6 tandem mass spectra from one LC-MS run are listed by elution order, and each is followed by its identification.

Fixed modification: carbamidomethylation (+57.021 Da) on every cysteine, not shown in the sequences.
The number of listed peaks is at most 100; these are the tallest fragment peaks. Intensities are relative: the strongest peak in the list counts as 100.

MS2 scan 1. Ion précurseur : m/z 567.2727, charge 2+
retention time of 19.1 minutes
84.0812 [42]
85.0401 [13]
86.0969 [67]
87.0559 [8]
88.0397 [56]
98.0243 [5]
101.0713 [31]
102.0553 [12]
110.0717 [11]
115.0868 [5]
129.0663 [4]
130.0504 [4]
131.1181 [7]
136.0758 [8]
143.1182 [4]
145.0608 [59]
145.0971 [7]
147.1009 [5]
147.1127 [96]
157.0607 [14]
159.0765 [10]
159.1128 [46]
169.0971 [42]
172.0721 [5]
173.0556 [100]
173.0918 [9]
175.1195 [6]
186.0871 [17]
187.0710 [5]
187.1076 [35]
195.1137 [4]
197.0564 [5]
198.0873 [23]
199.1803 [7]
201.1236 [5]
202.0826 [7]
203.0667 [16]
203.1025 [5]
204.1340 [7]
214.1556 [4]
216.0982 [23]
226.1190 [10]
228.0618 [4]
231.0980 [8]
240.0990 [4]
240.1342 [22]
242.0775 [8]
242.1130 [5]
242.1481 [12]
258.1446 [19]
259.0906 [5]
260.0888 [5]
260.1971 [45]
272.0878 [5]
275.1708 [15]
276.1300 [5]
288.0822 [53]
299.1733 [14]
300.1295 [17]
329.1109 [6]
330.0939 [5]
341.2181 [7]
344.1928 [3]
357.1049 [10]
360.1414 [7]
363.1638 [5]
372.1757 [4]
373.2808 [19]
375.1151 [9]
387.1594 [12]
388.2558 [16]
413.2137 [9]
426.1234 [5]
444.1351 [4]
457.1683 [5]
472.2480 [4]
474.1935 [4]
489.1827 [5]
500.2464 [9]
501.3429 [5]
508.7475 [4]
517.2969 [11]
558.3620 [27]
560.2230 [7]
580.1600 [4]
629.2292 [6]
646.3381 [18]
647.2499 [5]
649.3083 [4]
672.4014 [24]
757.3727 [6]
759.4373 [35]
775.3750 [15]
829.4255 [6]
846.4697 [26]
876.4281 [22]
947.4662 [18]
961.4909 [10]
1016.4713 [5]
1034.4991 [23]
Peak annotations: [(84.0812, "immonium K-NH3"), (86.0969, "immonium L/I"), (87.0559, "immonium N"), (88.0397, "a_1"), (101.0713, "immonium Q"), (145.0608, "a_2"), (147.1127, "y_1"), (172.0721, "int. NG"), (173.0556, "b_2"), (186.0871, "int. GQ"), (202.0826, "int. SN"), (203.0667, "int. DS"), (214.1556, "int. QI-CO"), (242.1481, "int. QI"), (260.0888, "a_3"), (260.1971, "y_2"), (288.0822, "b_3"), (299.1733, "int. GQI"), (300.1295, "int. NGQ"), (357.1049, "b_4-H2O"), (373.2808, "y_3"), (375.1151, "b_4"), (387.1594, "int. SNGQ"), (413.2137, "int. NGQI"), (444.1351, "b_5-H2O"), (472.2480, "y_9-H2O^2"), (501.3429, "y_4"), (558.3620, "y_5"), (672.4014, "y_6"), (759.4373, "y_7"), (846.4697, "y_8"), (961.4909, "y_9")]
Best hit: DGDSSNGQIIK
Chance of being right: 0.99
Probably co-isolated: VSATEEELQK, 2+, precursor 567.29. Ions: b_2 187.1076, b_3 258.1446, y_2 275.1708, y_3 388.2558, y_4 517.2969, y_5 646.3381, y_7 876.4281, y_8 947.4662, y_9 1034.4991

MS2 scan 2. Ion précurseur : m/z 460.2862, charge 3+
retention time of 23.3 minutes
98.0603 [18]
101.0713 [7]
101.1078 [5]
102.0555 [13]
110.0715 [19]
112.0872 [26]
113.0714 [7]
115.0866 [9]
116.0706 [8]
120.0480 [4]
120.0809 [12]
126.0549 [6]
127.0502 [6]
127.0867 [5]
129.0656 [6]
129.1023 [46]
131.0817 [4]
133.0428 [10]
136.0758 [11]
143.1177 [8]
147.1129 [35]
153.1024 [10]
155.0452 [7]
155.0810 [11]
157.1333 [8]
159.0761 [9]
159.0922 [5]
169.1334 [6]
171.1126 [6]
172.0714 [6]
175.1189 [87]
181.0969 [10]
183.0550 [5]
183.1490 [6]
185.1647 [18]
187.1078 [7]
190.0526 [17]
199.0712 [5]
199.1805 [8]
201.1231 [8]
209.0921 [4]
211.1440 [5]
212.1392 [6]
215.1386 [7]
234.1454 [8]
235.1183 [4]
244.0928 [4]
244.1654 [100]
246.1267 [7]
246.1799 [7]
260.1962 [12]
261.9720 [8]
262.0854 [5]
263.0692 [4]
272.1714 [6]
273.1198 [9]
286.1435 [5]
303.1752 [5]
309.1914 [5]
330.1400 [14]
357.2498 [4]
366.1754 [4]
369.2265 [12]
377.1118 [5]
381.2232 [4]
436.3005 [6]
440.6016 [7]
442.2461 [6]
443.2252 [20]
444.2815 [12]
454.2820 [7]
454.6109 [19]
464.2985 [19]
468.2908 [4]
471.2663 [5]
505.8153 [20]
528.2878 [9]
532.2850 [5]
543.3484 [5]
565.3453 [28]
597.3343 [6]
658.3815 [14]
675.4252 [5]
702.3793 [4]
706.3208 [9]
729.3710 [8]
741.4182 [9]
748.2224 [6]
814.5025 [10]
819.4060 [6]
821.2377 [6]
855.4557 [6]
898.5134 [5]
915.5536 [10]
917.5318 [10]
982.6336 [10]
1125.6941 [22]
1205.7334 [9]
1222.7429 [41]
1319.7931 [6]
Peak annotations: [(112.0872, "immonium R-NH3"), (175.1189, "y_1"), (272.1714, "y_2"), (369.2265, "y_3"), (436.3005, "a_4"), (454.2820, "prec-H2O^3"), (454.6109, "prec-NH3^3"), (464.2985, "b_4"), (468.2908, "y_4"), (505.8153, "b_9^2"), (565.3453, "y_5"), (814.5025, "b_7"), (915.5536, "y_8"), (1125.6941, "y_10"), (1222.7429, "y_11")]
Best hit: RPPLPPRPVPPR
Chance of being right: 0.99

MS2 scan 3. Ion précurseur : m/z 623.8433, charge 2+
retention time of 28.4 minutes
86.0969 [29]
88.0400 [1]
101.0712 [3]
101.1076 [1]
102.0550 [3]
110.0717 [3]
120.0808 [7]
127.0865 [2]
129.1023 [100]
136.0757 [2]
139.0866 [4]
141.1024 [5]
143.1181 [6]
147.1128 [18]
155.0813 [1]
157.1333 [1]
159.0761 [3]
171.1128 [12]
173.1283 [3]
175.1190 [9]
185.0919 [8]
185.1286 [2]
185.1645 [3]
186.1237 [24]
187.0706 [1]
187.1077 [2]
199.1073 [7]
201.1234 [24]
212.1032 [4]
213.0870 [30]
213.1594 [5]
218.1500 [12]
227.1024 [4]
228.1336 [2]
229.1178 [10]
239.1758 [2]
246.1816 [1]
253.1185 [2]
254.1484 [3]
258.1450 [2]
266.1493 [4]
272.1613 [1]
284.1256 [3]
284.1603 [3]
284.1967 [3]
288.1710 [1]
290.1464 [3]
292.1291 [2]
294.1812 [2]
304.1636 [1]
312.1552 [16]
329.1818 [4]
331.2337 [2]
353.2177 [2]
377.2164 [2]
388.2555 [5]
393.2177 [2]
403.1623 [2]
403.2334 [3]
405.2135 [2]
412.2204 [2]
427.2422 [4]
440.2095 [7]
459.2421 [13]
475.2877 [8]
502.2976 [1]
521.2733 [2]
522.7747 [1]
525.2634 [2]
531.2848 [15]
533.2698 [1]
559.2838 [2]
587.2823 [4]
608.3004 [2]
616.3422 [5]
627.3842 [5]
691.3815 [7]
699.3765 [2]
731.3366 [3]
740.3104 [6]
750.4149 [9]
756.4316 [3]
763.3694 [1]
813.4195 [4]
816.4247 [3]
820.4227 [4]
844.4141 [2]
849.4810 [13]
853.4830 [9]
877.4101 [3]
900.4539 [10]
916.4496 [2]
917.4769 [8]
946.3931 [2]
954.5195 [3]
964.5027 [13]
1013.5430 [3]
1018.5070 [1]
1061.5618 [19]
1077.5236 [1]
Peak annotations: [(86.0969, "immonium L/I"), (88.0400, "immonium D"), (101.0712, "immonium Q"), (101.1076, "immonium K"), (120.0808, "immonium F"), (129.1023, "y_1-H2O"), (147.1128, "y_1"), (186.1237, "b_2"), (201.1234, "y_2-NH3"), (218.1500, "y_2"), (258.1450, "int. SGL"), (266.1493, "b_3-NH3"), (292.1291, "int. FSG"), (304.1636, "b_6-H2O^2"), (312.1552, "int. PDV"), (329.1818, "int. SGLA"), (331.2337, "y_3"), (388.2555, "y_4"), (405.2135, "int. FSGL"), (475.2877, "y_5"), (522.7747, "y_10-NH3^2"), (531.2848, "y_10^2"), (587.2823, "int. PDVQF"), (608.3004, "b_6-NH3"), (750.4149, "y_7"), (849.4810, "y_8"), (916.4496, "b_9"), (964.5027, "y_9"), (1061.5618, "y_10")]
Best hit: GKPDVQFSGLAK
Chance of being right: 0.99

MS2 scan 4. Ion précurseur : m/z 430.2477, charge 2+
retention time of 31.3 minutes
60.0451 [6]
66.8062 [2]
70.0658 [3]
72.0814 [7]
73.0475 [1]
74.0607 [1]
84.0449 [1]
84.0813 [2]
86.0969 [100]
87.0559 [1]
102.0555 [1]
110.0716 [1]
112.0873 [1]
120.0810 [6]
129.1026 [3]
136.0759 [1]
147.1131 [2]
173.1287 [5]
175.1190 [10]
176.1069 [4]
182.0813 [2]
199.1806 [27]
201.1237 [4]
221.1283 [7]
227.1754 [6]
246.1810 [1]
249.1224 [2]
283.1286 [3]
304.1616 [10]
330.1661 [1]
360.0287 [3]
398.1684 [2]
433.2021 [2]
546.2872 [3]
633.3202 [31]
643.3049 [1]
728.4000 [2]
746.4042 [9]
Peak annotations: [(60.0451, "immonium S"), (84.0449, "immonium E-H2O"), (86.0969, "immonium L/I"), (102.0555, "immonium E"), (112.0873, "immonium R-NH3"), (173.1287, "int. LS-CO"), (175.1190, "y_1"), (199.1806, "a_2"), (201.1237, "int. LS"), (227.1754, "b_2"), (304.1616, "y_2"), (330.1661, "int. SLE"), (433.2021, "y_3"), (546.2872, "y_4"), (633.3202, "y_5"), (728.4000, "y_6-H2O"), (746.4042, "y_6")]
Best hit: ILSLEER
Chance of being right: 0.99

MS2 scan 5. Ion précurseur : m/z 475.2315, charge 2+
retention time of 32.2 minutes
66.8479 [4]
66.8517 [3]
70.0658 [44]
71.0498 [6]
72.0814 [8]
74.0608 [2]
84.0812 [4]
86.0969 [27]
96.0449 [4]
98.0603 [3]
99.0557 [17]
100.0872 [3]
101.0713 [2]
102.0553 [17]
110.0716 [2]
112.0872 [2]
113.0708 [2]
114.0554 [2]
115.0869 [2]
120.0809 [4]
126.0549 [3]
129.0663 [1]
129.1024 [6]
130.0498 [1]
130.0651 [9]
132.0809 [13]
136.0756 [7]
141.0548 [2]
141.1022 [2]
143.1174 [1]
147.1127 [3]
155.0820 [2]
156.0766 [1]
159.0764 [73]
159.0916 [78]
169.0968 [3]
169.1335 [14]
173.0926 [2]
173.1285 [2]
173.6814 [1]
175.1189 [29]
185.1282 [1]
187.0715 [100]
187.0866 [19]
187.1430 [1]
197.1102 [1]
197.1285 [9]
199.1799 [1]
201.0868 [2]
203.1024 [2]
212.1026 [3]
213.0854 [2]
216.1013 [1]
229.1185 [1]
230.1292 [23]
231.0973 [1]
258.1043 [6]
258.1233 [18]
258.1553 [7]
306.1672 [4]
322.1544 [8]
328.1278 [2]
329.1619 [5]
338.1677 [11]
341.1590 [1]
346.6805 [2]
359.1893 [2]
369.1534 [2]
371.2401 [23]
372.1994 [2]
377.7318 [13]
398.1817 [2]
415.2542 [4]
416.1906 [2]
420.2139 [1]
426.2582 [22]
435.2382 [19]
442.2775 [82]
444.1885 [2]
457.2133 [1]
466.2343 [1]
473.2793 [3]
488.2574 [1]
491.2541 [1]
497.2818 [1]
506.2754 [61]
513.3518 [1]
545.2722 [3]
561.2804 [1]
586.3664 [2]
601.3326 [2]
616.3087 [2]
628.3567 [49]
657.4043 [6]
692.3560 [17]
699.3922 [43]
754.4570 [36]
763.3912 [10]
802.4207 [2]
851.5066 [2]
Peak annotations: [(86.0969, "immonium L/I"), (102.0553, "immonium E"), (112.0872, "immonium R-NH3"), (159.0764, "a_2"), (159.0916, "immonium W"), (173.0926, "int. EA-CO"), (175.1189, "y_1"), (185.1282, "int. AL"), (187.0715, "b_2"), (201.0868, "int. EA"), (230.1292, "int. AW-CO"), (258.1233, "int. AW"), (258.1553, "y_2-CH4SO"), (322.1544, "y_2"), (329.1619, "int. AWA"), (338.1677, "y_5-NH3^2"), (346.6805, "y_5^2"), (371.2401, "y_3-CH4SO"), (416.1906, "a_4"), (435.2382, "y_3"), (442.2775, "y_4-CH4SO"), (444.1885, "b_4"), (506.2754, "y_4"), (628.3567, "y_5-CH4SO"), (692.3560, "y_5"), (699.3922, "y_6-CH4SO"), (763.3912, "y_6")]
Best hit: GEAWALM[Oxidation]R
Chance of being right: 0.99
Probably co-isolated: VPPAIQGLR, 2+, precursor 475.79. Ions: b_2 197.1285, y_4 473.2793, y_5 586.3664, y_6 657.4043, y_7 754.4570, y_8 851.5066

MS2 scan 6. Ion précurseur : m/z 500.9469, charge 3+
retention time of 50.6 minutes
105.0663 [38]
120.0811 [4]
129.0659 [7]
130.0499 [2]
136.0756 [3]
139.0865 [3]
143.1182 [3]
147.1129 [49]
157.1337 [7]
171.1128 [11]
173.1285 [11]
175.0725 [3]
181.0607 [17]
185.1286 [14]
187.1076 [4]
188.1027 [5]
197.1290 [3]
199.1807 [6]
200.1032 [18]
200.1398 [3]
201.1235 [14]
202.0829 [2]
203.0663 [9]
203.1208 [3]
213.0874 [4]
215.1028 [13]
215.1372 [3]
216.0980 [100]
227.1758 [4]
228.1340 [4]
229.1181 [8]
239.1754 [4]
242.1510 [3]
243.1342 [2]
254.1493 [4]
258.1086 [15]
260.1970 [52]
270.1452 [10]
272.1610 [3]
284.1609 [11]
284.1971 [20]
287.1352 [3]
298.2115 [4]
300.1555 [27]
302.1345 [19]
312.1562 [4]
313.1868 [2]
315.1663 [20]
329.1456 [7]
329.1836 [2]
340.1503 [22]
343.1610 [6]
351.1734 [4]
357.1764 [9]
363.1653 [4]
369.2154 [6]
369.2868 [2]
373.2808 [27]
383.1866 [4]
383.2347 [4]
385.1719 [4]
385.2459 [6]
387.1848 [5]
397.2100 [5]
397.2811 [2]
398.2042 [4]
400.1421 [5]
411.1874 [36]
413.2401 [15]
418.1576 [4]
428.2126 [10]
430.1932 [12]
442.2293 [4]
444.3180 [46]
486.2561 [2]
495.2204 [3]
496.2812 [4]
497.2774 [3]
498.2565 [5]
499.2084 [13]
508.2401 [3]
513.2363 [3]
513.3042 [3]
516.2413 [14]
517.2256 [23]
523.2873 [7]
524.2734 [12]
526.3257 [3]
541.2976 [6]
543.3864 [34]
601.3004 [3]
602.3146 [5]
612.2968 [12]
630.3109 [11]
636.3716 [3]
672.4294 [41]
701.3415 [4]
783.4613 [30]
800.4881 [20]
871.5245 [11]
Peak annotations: [(143.1182, "int. VA-CO"), (147.1129, "y_1"), (157.1337, "int. LA-CO"), (171.1128, "int. VA"), (173.1285, "int. SL-CO"), (175.0725, "int. DS-CO"), (185.1286, "int. LA"), (187.1076, "int. VD-CO"), (188.1027, "a_2"), (199.1807, "int. LL-CO"), (200.1032, "int. AQ"), (200.1398, "int. QV-CO"), (201.1235, "int. SL"), (203.0663, "int. DS"), (215.1028, "int. VD"), (216.0980, "b_2"), (227.1758, "int. LL"), (228.1340, "int. QV"), (229.1181, "int. EV"), (254.1493, "int. SLA-H2O"), (258.1086, "int. QE"), (260.1970, "y_2"), (272.1610, "int. SLA"), (284.1971, "int. VAL"), (298.2115, "int. ALL"), (300.1555, "int. EVA"), (302.1345, "int. VDS"), (313.1868, "int. LAQ"), (315.1663, "b_3"), (329.1456, "int. AQE"), (343.1610, "int. QVD"), (357.1764, "int. QEV"), (373.2808, "y_3"), (387.1848, "int. DSLA"), (397.2811, "int. VALL"), (413.2401, "int. EVAL"), (428.2126, "int. AQEV"), (430.1932, "b_4"), (442.2293, "int. LAQE"), (444.3180, "y_4"), (517.2256, "b_5"), (543.3864, "y_5"), (602.3146, "a_6"), (612.2968, "b_6-H2O"), (630.3109, "b_6"), (672.4294, "y_6"), (701.3415, "b_7"), (783.4613, "y_7-NH3"), (800.4881, "y_7"), (871.5245, "y_8")]
Best hit: SQVDSLAQEVALLK
Chance of being right: 0.99

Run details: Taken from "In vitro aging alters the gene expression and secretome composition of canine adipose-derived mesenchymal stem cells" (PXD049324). In terms of species, the sample is from Canis lupus familiaris. Protein cleavage by trypsin. The peptides were measured on Q Exactive Plus.